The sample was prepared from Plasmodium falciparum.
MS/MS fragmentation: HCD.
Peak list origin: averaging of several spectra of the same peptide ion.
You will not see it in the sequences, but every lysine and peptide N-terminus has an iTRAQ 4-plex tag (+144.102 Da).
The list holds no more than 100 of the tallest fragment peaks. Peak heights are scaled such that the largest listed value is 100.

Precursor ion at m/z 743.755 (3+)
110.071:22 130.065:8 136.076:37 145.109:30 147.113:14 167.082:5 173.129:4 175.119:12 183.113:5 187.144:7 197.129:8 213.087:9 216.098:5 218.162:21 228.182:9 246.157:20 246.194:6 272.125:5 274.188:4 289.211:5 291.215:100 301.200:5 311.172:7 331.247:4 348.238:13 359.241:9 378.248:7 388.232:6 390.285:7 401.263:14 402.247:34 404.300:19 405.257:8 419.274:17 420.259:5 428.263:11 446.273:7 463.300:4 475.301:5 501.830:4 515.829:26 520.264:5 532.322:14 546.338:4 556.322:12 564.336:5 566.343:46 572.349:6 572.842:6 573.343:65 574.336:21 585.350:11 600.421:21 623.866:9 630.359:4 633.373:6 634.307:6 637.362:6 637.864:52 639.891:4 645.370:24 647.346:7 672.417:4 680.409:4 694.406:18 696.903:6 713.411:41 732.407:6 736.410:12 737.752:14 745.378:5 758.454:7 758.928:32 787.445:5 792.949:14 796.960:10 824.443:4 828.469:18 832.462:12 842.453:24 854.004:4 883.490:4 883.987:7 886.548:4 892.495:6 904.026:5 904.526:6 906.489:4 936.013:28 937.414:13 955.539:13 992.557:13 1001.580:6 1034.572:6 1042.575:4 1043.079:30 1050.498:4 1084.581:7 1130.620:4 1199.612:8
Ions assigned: 291.215 y_1 | 419.274 y_2 | 566.343 y_3 | 713.411 y_4 | 842.453 y_5 | 955.539 y_6 | 1084.581 y_7 | 1199.612 y_8 | 736.410 y_9^2 | 792.949 y_10^2 | 828.469 y_11^2 | 892.495 y_12^2 | 936.013 y_13^2 | 992.557 y_14^2 | 246.157 b_1 | 359.241 b_2 | 446.273 b_3 | 574.336 b_4 | 645.370 b_5 | 758.454 b_6 | 515.829 b_7^2 | 573.343 b_8^2 | 637.864 b_9^2 | 694.406 b_10^2 | 758.928 b_11^2 | 832.462 b_12^2 | 274.188 y_1-NH3 | 401.263 y_2-H2O | 402.247 y_2-NH3 | 824.443 y_5-H2O | 883.490 y_12-H2O^2 | 883.987 y_12-NH3^2 | 428.263 b_3-H2O | 556.322 b_4-H2O | 564.336 b_8-H2O^2 | 218.162 a_1 | 331.247 a_2 | 546.338 a_4 | 737.752 p-H2O^3 | 216.098 internal SQ | 388.232 internal KD | 572.349 internal ALKD | 630.359 internal LKDE | 145.109 cleaved tag
Proposed peptide: TISQALKDELEFFQK
Assignment confidence: 99%
Monoisotopic mass: 2228.2418 Da; Matched intensity: 64%; Bonds covered: 14 of 14; Order taken from the database: none